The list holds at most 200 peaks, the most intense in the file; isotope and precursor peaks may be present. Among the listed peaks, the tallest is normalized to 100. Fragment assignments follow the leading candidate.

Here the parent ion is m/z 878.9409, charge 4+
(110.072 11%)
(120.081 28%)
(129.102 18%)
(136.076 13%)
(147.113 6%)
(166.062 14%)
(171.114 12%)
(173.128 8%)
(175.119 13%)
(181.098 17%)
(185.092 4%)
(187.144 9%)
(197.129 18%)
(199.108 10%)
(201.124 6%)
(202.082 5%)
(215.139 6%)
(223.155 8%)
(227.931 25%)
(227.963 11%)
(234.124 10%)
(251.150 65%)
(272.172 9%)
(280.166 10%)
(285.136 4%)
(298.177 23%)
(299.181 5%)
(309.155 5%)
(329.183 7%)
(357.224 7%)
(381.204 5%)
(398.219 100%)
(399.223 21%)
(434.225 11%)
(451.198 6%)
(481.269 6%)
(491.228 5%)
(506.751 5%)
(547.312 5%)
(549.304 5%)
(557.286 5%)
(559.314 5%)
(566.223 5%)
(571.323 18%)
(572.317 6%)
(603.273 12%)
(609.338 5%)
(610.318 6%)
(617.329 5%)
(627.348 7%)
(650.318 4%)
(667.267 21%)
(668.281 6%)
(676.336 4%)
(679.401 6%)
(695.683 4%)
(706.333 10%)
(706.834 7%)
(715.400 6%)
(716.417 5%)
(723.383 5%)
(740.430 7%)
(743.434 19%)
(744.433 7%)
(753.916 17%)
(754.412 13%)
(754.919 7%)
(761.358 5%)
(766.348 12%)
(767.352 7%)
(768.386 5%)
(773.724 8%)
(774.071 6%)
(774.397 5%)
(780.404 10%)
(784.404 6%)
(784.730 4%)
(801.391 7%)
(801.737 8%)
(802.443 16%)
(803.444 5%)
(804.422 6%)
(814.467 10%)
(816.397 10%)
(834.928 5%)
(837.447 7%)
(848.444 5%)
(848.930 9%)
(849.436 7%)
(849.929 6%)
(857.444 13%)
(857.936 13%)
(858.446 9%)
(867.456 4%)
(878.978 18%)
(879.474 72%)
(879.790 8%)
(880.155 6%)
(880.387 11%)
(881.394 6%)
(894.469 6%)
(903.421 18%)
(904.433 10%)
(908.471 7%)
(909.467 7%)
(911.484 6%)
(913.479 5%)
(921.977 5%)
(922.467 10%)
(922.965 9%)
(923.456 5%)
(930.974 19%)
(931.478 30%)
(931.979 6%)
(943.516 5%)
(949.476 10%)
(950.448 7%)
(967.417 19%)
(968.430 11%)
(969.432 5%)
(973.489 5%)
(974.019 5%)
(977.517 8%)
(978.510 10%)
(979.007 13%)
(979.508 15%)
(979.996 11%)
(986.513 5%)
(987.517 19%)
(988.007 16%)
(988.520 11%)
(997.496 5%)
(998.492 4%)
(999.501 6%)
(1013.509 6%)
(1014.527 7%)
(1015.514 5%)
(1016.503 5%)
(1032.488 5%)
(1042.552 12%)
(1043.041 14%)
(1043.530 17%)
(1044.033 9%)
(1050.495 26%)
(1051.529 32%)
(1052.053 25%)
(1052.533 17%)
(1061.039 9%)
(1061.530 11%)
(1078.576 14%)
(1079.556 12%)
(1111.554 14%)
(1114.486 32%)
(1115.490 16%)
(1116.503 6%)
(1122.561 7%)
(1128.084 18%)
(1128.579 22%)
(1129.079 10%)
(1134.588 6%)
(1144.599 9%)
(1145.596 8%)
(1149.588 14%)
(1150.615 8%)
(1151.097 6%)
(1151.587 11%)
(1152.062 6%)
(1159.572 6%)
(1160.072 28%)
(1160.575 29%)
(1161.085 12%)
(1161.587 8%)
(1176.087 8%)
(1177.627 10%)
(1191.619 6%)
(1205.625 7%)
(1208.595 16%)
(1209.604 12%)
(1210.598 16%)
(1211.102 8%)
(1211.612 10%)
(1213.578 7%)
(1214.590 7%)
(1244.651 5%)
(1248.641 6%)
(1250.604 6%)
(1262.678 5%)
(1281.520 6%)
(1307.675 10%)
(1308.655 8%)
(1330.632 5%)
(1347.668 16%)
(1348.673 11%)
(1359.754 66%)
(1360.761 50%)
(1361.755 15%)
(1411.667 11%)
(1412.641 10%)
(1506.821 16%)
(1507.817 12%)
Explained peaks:
- 175.119: y1 +R
- 451.198: y3 +EM(ox)
- 566.223: y4 +D
- 667.267: y5 +T
- 766.348: y6 +V
- 967.417: y8 +SN
- 1114.486: y9 +F
- 1213.578: y10 +V
- 1411.667: y12 +PT
- 706.333: y12^2
- 1160.072: y20^2
- 773.724: y20^3
- 1043.530: y28^3
- 627.348: b6
- 740.430: b7 +L
- 911.484: b10 +GGG
- 857.444: b17^2
- 930.974: b18^2 +F
- 987.517: b19^2 +I
- 1051.529: b20^2 +Q
- 1150.615: b22^2 +PT
- 949.476: b27^3
- 603.273: y5-CH4SO
- 903.421: y8-CH4SO
- 1050.495: y9-CH4SO
- 1250.604: y11-CH4SO
- 761.358: y13-H2O^2
- 1122.561: y19-H2O^2
- 481.269: b5-NH3
- 609.338: b6-H2O
- 610.318: b6-NH3
- 837.447: b9-NH3
- 894.469: b10-NH3
- 1177.627: b12-NH3
- 617.329: b13-H2O^2
- 1347.668: b14-H2O
- 848.444: b17-H2O^2
- 848.930: b17-NH3^2
- 921.977: b18-H2O^2
- 922.467: b18-NH3^2
- 978.510: b19-H2O^2
- 979.007: b19-NH3^2
- 1042.552: b20-H2O^2
- 1191.619: b23-NH3^2
- 1308.655: b25-NH3^2
- 280.166: internal-PTV-H2O
- 298.177: internal-PTV
- 120.081: imm. F
- 136.076: imm. Y
- 299.181: internal-PTV iso1
- 706.834: y12^2 iso1
- 767.352: y6 iso1
- 849.436: b17-NH3^2 iso1
- 922.965: b18-NH3^2 iso1
- 931.478: b18^2 iso1
- 931.979: b18^2 iso2
- 979.508: b19-NH3^2 iso1
- 1115.490: y9 iso1
- 1116.503: y9 iso2
- 1160.575: y20^2 iso1
- 1161.085: y20^2 iso2
- 1161.587: y20^2 iso3
- 1214.590: y10 iso1
- 1348.673: b14-H2O iso1
ID: QGAKLELGGGPWGNKGYFIQPTVFSNVTDEM(ox)R
Probability: 90%
Error: +4.3 ppm | Bonds covered: 17 of 31 | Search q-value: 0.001 | Residues the ladder does not order: Q1-K4, L5-E6, P11-W12, G13-Y17, P21-T22, S25-N26, E30-M31

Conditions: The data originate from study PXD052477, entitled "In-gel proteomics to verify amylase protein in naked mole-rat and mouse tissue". The study's record names Mus musculus and Heterocephalus glaber. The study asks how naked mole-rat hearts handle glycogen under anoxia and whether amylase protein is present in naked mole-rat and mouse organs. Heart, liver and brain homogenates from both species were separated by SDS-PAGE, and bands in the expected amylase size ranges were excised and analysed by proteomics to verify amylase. Sample conditions: extract: in-gel tryptic digest. Proteolytic enzyme: trypsin. Fragment spectra were generated by HCD and measured on Orbitrap Exploris 480.